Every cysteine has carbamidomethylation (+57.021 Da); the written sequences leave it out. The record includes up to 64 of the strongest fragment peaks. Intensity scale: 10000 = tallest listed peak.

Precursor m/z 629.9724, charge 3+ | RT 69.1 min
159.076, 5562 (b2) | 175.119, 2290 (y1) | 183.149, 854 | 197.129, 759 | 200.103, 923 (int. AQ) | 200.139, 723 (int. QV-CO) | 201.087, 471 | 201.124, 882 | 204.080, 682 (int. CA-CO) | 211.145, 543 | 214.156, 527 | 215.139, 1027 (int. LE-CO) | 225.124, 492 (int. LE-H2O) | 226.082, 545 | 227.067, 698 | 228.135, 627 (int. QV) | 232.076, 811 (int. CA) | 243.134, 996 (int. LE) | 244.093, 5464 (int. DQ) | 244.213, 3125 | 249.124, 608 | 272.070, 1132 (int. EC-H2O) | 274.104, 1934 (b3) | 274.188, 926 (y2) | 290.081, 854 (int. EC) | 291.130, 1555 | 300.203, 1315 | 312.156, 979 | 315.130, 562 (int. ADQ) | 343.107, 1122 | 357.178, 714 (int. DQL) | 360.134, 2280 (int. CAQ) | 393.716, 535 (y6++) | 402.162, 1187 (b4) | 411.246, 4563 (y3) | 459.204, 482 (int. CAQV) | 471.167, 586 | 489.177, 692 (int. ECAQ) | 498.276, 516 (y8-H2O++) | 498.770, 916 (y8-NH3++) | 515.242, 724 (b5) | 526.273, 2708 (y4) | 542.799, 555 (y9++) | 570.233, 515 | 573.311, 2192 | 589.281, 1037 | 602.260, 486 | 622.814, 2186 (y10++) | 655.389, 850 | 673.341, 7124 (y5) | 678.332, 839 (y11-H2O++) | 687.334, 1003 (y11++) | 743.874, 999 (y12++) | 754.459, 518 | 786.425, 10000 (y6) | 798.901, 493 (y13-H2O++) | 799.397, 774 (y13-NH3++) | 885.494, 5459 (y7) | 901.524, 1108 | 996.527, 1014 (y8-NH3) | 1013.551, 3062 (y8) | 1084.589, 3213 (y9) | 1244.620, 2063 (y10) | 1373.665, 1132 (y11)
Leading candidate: SADQLECAQVLFDHVR, 0.99
Precursor error: +0.5 ppm
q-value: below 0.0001
From protein: J domain-containing protein (EHI_155700, C4LWB9)
Position in protein: 383-398
Neutral mass: 1886.895 Da
Order taken from the database: S1-A2

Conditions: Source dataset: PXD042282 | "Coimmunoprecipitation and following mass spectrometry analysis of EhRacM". The sample was taken from Entamoeba histolytica HM-1:IMSS. The sample: strain: HM-1:IMSS; material: trophozoites; genotype: HA-EhRacM overexpression; treatment: DSP crosslinking; medium: BIS medium; extract: anti-HA co-immunoprecipitation eluate. Digested with trypsin. MS used: Orbitrap Fusion Lumos.